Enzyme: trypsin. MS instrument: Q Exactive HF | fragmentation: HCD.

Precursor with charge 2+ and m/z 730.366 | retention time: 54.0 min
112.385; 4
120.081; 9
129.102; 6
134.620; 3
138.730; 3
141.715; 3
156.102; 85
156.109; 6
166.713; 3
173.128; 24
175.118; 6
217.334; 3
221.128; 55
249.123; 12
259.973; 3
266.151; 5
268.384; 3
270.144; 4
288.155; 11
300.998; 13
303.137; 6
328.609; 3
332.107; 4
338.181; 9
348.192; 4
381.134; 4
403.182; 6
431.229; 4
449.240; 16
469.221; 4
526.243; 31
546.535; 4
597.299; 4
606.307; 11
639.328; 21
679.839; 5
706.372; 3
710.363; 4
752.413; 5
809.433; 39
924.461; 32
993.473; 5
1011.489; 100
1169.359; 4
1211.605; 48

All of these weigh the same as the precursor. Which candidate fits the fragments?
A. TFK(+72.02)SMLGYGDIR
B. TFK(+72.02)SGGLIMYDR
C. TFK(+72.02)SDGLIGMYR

C - TFK(+72.02)SDGLIGMYR.

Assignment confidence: 0.90
Annotated peaks:
120.081: immonium F
175.118: y1
221.128: a2
249.123: b2
270.144: int K(+72.02)S-H2O
288.155: int K(+72.02)S
338.181: y2
348.192: int FK(+72.02)
403.182: int K(+72.02)SD
431.229: b3-H2O
449.240: b3
469.221: y3
526.243: y4
597.299: y10-H2O^2
606.307: y10^2
639.328: y5
679.839: y11^2
752.413: y6
809.433: y7
924.461: y8
993.473: y9-H2O
1011.489: y9
1211.605: y10